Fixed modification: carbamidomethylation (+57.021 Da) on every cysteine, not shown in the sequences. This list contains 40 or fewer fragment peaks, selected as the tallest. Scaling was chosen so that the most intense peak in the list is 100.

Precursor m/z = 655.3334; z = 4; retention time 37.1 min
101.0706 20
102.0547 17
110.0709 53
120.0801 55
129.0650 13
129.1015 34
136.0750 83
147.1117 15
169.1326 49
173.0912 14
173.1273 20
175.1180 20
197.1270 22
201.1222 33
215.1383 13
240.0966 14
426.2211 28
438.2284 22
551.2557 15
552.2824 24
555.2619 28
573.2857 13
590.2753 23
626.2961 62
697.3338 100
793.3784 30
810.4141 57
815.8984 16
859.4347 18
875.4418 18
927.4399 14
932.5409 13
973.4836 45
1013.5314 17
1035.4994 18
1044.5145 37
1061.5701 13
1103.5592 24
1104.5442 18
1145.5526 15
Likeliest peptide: FPHAHITALDIEQTAYLAAEHNR
Probability correct: 99%
Runners-up: nothing close
Modified residues: none
Cleavages seen: 13 of 22
Protein: tRNA1(Val) (adenine(37)-N6)-methyltransferase (VC_0661, Q9KU62)
Protein's organism: Vibrio cholerae
Neutral mass: 2617.304 Da
What each peak is: 697.3338: y_6+; 136.0750: Imm-Y; 626.2961: y_5+; 810.4141: y_7+; 120.0801: Imm-F; 110.0709: Imm-H; 973.4836: y_8+; 1044.5145: y_9+; 793.3784: y_7-NH3+; 426.2211: y_3+; 555.2619: y_4+; 1103.5592: b_10+; 552.2824: b_10++; 590.2753: b_5+; 197.1270: IT-H2O internal; 438.2284: b_8++; 101.0706: Imm-Q; 175.1180: y_1+; 875.4418: b_8+; 102.0547: Imm-E; 815.8984: y_14++; 1145.5526: y_10+; 173.0912: TA internal; 215.1383: IT internal; 573.2857: y_10++

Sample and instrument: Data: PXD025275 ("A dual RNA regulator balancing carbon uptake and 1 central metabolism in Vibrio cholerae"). Sample source (organism): Vibrio cholerae O1 biovar El Tor str. N16961. Co-immunoprecipitation proteomics to identify proteins binding the small protein VcdP in Vibrio cholerae. Wild-type cells carrying an empty vector control or a SPA-tagged VcdP over-expression plasmid were pulled down with anti-FLAG antibody, in three replicates each. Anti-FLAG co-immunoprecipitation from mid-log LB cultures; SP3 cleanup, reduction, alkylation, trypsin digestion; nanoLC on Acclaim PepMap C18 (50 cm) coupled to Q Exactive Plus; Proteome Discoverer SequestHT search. Experimental condition: material: cell lysate immunoprecipitate; genotype: wild type with empty vector control; treatment: anti-FLAG pull-down; medium: LB; time: mid-log phase. Proteins were subjected to digestion with trypsin. Spectra were acquired by HCD fragmentation; the instrument was Q Exactive Plus.